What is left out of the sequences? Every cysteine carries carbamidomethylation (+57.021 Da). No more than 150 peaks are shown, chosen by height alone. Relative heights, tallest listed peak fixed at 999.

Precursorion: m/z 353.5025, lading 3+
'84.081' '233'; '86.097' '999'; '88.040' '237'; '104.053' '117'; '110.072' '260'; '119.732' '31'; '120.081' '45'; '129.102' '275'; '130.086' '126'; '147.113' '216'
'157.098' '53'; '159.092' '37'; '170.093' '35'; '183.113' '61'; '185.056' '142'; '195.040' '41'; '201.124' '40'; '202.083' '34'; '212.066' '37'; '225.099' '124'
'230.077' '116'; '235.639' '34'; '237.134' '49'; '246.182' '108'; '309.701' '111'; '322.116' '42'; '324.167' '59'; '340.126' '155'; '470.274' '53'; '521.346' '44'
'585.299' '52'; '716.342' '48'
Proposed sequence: LDNMDSHVK
Estimated confidence: 99%
Precursor error: -0.5 ppm
Bonds covered: 5 of 8
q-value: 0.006
Precursor neutral mass: 1057.486 Da
Annotated peaks: immonium K-NH3 84.081, immonium L/I 86.097, immonium D 88.040, immonium M 104.053, immonium H 110.072, y1-H2O 129.102, y1-NH3 130.086, y1 147.113, a2 201.124, int DN-CO 202.083, int SH 225.099, int DN 230.077, y4 2+ 235.639, int HV 237.134, y2 246.182, int DSH-H2O 322.116, int SHV 324.167, int DSH 340.126, y4 470.274, y5 585.299, y6 716.342

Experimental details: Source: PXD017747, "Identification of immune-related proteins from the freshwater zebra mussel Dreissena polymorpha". This sample is of Dreissena polymorpha origin. Cleaved with trypsin. Instrument: Q Exactive HF.